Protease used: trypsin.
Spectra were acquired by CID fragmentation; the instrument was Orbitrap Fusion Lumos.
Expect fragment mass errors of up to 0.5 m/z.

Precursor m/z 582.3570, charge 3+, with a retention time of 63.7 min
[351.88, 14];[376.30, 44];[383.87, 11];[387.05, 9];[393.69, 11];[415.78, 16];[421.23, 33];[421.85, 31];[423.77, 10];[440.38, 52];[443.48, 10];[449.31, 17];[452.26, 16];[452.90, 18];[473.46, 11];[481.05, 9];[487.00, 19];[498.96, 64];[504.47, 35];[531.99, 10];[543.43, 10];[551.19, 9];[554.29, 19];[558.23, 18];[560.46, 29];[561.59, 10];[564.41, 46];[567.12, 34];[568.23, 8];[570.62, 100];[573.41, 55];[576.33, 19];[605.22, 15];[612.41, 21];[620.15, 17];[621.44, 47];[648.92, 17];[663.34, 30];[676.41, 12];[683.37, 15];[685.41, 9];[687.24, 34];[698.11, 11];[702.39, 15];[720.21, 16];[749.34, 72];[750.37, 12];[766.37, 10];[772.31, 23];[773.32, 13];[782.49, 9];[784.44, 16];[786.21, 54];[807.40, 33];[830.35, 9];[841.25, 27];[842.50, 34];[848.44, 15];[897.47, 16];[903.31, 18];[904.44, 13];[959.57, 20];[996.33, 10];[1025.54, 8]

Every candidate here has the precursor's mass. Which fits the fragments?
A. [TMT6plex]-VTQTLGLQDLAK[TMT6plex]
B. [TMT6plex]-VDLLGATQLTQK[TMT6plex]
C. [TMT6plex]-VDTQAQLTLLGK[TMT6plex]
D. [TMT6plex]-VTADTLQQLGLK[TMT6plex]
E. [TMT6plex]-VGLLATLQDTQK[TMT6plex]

E ([TMT6plex]-VGLLATLQDTQK[TMT6plex]).

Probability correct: 0.99
Labelled peaks:
mz,ion
376.30,y1
440.38,b7-H2O²⁺
449.31,b7²⁺
504.47,y2
531.99,y7²⁺
567.12,y8²⁺
570.62,b9²⁺
605.22,y3
612.41,b4
621.44,b10²⁺
683.37,b5
685.41,b11²⁺
702.39,y4-H2O
720.21,y4
784.44,b6
848.44,y5
897.47,b7
1025.54,b8